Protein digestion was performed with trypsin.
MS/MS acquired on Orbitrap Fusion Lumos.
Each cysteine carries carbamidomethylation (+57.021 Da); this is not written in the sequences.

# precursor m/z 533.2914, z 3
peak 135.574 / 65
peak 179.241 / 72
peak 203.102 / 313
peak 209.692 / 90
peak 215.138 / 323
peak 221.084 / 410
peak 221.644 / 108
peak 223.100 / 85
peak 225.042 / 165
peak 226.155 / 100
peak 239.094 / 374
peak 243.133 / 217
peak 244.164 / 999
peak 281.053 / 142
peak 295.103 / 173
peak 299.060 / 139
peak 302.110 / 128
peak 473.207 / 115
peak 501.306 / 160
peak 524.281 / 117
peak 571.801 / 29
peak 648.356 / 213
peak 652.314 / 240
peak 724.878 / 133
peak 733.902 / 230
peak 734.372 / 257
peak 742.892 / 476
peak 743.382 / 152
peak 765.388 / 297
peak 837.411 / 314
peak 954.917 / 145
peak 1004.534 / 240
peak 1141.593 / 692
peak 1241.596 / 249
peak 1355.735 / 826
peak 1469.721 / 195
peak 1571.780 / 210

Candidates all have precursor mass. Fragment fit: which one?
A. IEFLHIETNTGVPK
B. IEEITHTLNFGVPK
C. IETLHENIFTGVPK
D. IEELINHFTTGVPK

IETLHENIFTGVPK, choice C.

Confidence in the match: 99%
Peaks accounted for: 215.138 a2 | 226.155 y2-H2O | 243.133 b2 | 244.164 y2 | 501.306 y5 | 734.372 y13-NH3^2 | 742.892 y13^2 | 837.411 b7 | 1004.534 y9 | 1141.593 y10 | 1355.735 y12